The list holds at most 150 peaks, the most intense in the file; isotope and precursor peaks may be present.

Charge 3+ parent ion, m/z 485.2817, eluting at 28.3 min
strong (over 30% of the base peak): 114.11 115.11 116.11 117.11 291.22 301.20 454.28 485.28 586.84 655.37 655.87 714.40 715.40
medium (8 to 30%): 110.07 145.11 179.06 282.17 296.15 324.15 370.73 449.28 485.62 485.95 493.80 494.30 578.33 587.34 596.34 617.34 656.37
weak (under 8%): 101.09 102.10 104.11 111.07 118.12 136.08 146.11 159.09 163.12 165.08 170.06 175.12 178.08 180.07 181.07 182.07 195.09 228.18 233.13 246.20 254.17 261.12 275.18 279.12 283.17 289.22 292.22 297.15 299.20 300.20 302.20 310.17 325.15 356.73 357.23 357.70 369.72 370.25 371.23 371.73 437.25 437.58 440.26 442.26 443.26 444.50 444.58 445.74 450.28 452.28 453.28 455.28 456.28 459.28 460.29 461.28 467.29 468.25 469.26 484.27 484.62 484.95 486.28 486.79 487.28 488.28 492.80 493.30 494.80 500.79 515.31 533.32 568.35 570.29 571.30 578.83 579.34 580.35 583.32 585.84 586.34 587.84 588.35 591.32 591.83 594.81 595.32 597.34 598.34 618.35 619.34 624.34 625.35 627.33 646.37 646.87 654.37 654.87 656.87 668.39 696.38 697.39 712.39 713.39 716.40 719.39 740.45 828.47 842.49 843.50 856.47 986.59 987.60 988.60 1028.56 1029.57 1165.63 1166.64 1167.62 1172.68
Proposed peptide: [iTRAQ4plex]-HWK[iTRAQ4plex]PYYK[iTRAQ4plex] - 0.99
Modified residues: an iTRAQ 4-plex tag on the N-terminus, an iTRAQ 4-plex tag on K3 and an iTRAQ 4-plex tag on K7 | Chemical formula: C64[13C]9H104N15[15N]3O13 | Theoretical neutral mass: 1452.8243 Da | Precursor mass error: -0.7 ppm | Matched intensity: 67% | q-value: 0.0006 | From protein: Protein HEXIM1 (HEXIM1, O94992) | Protein's organism: Homo sapiens | Order taken from the database: none
Explained peaks: 110.07 Imm-H; 111.07 Imm-H+i; 114.11 tag reporter; 115.11 tag reporter; 116.11 tag reporter; 117.11 tag reporter; 118.12 tag reporter+i; 136.08 Imm-Y; 145.11 cleaved tag; 146.11 cleaved tag+i; 159.09 Imm-W; 233.13 int(PY-28); 254.17 a1; 261.12 int(PY); 282.17 b1; 283.17 b1+i; 291.22 y1; 292.22 y1+i; 357.70 y4(2+); 370.25 int(K[iTRAQ4plex]P); 370.73 b3(2+); 371.23 b3(2+)+i; 371.73 b3(2+)+2i; 437.25 y2-17; 454.28 y2; 455.28 y2+i; 456.28 y2+2i; 459.28 int(WK[iTRAQ4plex]); 460.29 int(WK[iTRAQ4plex])+i; 468.25 b2; 469.26 b2+i; 485.28 precursor(3+); 485.62 precursor(3+)+i; 485.95 precursor(3+)+2i; 486.28 precursor(3+)+3i; 493.80 y5(2+); 494.30 y5(2+)+i; 494.80 y5(2+)+2i; 500.79 b5(2+); 533.32 int(K[iTRAQ4plex]PY); 578.33 y6-17(2+); 578.83 y6-17(2+)+i; 586.84 y6(2+); 587.34 y6(2+)+i; 587.84 y6(2+)+2i; 588.35 y6(2+)+3i; 617.34 y3; 618.35 y3+i; 619.34 y3+2i; 696.38 y4-18; 697.39 y4-18+i; 714.40 y4; 715.40 y4+i; 716.40 y4+2i; 740.45 b3; 986.59 y5; 987.60 y5+i; 988.60 y5+2i; 1172.68 y6

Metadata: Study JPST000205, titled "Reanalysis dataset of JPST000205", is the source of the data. The specimen is from Homo sapiens. The sample: strain: HCT116; material: cells; health: colorectal cancer; itraq mix: metastatic clone (116, 117) vs non-metastatic parent clone (114, 115). Protein digestion was performed with trypsin. Which instrument? LTQ Orbitrap Velos.